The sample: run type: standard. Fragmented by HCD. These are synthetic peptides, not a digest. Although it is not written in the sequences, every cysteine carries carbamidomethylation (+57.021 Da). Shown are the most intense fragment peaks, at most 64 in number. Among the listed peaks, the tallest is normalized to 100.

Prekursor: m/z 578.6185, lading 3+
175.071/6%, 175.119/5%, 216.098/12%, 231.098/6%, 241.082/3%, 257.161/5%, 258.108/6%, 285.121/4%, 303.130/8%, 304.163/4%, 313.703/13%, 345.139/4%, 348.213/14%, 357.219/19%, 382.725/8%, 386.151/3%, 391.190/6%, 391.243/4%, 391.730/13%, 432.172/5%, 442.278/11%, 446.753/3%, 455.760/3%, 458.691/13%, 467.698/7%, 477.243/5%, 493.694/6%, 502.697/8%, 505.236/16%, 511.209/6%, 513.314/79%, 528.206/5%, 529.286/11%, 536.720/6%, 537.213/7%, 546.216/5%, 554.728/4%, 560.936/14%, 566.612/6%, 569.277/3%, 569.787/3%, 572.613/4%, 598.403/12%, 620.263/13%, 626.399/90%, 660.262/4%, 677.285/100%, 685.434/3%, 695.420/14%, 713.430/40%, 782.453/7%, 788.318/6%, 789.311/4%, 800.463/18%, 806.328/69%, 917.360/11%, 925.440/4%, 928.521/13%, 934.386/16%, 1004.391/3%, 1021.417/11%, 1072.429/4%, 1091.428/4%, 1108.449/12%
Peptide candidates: {"RATIAISSQEGDNSER": "99%"}
Mods: none | Molecular formula: C68H116N24O29 | Theoretical neutral mass: 1732.8340 Da | Intensity explained: 89% | Measured neutral mass: 1732.834 Da | Order taken from the database: R1-I4
Marked peaks: 175.119: y1, 304.163: y2, 391.190: y3, 505.236: y4, 620.263: y5, 677.285: y6, 806.328: y7, 934.386: y8, 467.698: y8++, 1021.417: y9, 511.209: y9++, 1108.449: y10, 554.728: y10++, 442.278: b4, 513.314: b5, 257.161: b5++, 626.399: b6, 313.703: b6++, 713.430: b7, 357.219: b7++, 800.463: b8, 928.521: b9, 529.286: b10++, 660.262: y6-NH3, 788.318: y7-H2O, 917.360: y8-NH3, 458.691: y8-H2O++, 1004.391: y9-NH3, 502.697: y9-NH3++, 1091.428: y10-NH3, 546.216: y10-NH3++, 695.420: b7-H2O, 348.213: b7-H2O++, 782.453: b8-H2O, 391.730: b8-H2O++, 455.760: b9-H2O++, 598.403: a6, 685.434: a7, 572.613: prec-H2O+++, 175.071: internal SS, 216.098: internal SQ, 258.108: internal QE, 285.121: internal SSQ-H2O, 303.130: internal SSQ, 345.139: internal SQE, 432.172: internal SSQE